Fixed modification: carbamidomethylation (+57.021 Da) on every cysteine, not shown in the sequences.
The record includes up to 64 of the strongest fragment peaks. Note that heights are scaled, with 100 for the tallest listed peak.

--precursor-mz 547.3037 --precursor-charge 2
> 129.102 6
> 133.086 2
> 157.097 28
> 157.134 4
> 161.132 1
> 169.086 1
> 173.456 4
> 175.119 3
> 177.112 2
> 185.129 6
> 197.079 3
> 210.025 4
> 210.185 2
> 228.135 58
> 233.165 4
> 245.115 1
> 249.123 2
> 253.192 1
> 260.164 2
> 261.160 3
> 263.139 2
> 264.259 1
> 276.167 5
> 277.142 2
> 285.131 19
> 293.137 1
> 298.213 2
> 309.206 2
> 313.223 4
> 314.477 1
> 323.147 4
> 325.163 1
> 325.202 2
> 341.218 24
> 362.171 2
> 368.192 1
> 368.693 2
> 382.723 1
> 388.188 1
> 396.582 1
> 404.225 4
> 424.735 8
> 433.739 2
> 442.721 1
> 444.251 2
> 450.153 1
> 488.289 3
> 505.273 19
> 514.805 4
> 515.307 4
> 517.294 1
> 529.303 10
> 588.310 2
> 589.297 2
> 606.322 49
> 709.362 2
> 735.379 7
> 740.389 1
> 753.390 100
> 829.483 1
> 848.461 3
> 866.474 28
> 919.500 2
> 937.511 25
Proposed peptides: {"[Carbamyl]-LALFTTQTR": "85%", "anything else": "15%"}
PTMs: carbamylation on the N-terminus
Theoretical neutral mass: 1092.5928 Da
Mass error: +0.1 ppm
Explained intensity: 80%
Cleavages seen: 8 of 8
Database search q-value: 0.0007
From protein: Protein translocase subunit SecD (secD, A0A916KLT2)
Residues: 437-445
Taxon: Dehalococcoides mccartyi
Precursor neutral mass: 1092.593 Da
Marked peaks: 129.102 = a1; 157.097 = b1; 157.134 = int. AL-CO; 175.119 = y1; 185.129 = int. AL; 228.135 = b2; 233.165 = int. LF-CO; 249.123 = int. FT; 261.160 = int. LF; 276.167 = y2; 313.223 = a3; 341.218 = b3; 368.192 = y6-H2O^2+; 404.225 = y3; 424.735 = y7-H2O^2+; 433.739 = y7^2+; 488.289 = b4; 505.273 = y4; 588.310 = y5-H2O; 589.297 = y5-NH3; 606.322 = y5; 735.379 = y6-H2O; 753.390 = y6; 848.461 = y7-H2O; 866.474 = y7; 937.511 = y8

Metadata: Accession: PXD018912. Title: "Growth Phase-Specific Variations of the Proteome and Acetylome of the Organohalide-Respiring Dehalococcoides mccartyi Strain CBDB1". The sample material stems from Dehalococcoides mccartyi CBDB1. Sample details: strain: CBDB1; material: cells; medium: carbonate-buffered synthetic medium with acetate, hydrogen and 1,2,3-trichlorobenzene. Digestion: trypsin.